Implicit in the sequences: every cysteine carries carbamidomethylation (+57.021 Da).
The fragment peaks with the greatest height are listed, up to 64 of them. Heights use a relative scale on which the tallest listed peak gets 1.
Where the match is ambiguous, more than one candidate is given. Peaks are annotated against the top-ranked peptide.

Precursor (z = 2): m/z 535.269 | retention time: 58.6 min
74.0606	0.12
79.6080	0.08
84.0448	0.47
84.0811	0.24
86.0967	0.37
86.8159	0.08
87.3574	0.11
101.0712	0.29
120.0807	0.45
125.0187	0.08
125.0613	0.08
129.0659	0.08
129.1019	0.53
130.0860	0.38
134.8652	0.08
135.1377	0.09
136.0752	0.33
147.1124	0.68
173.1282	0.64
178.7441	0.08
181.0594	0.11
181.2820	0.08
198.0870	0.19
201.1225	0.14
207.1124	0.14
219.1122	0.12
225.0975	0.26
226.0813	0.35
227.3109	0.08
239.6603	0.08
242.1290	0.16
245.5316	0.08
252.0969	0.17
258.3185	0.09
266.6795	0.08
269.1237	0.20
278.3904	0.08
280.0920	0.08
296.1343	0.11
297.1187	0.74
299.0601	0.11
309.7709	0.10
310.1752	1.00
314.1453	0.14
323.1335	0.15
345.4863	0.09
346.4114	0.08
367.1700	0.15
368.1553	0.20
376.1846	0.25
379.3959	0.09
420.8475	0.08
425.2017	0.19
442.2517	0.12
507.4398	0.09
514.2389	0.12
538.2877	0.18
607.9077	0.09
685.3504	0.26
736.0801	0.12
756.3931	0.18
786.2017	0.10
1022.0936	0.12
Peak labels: 147.1124 is y(1); 310.1752 is y(2); 425.2017 is y(3); 538.2877 is y(4); 685.3504 is y(5); 756.3931 is y(6); 314.1453 is b(3); 129.1019 is y(1)-H2O; 130.0860 is y(1)-NH3; 225.0975 is b(2)-H2O; 226.0813 is b(2)-NH3; 296.1343 is b(3)-H2O; 297.1187 is b(3)-NH3; 367.1700 is b(4)-H2O; 368.1553 is b(4)-NH3; 514.2389 is b(5)-H2O; 101.0712 is a(1); 219.1122 is internal AF; 376.1846 is internal FLD; 84.0448 is Q-NH3 immonium; 84.0811 is K-NH3 immonium; 86.0967 is L/I immonium; 120.0807 is F immonium; 136.0752 is Y immonium
Peptide matches: {"QNAAFLDYK": "confident"}
PTMs: none
Theoretical neutral mass: 1068.5240 Da
Intensity explained: 63%
Backbone bonds with an ion: 6 of 8

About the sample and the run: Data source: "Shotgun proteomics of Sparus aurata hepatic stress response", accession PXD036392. This one is from Sparus aurata. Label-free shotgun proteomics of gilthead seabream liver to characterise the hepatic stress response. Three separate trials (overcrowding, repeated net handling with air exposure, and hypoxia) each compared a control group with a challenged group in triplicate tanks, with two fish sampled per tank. Digestion: trypsin. Acquired on Q Exactive.